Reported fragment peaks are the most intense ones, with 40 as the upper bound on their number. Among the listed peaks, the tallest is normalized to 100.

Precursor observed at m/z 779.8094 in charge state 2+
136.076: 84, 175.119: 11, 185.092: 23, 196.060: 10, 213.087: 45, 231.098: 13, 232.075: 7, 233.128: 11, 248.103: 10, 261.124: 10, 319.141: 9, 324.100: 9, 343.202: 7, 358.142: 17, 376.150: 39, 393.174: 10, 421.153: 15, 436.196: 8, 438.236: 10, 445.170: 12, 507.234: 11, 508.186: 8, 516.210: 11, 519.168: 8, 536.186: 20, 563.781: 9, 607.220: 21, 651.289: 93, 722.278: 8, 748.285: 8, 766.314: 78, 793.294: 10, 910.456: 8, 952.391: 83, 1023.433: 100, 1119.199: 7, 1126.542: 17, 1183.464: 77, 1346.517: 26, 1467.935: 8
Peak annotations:
175.119 → y1
436.196 → y3
507.234 → y4
651.289 → y6
766.314 → y7
952.391 → y8
1023.433 → y9
1183.464 → y10
1346.517 → y11
213.087 → b2
376.150 → b3
536.186 → b4
607.220 → b5
793.294 → b6
358.142 → b3-H2O
185.092 → a2
508.186 → a4
232.075 → internal C(cam)A
233.128 → internal PY-CO
261.124 → internal PY
324.100 → internal YC(cam)
421.153 → internal PYC(cam)
136.076 → imm(Y)
Best match: DPYC(cam)AWDGSAC(cam)TR - very strong
Modifications: carbamidomethylation on C4 and carbamidomethylation on C11; Backbone bonds with an ion: 9 of 12; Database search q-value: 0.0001; Residues whose order the peaks leave open: D1-P2, G8-S9, C11-T12

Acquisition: Origin (species): Mus musculus. Protease used: trypsin. Spectra were acquired by HCD fragmentation; the instrument was Q Exactive.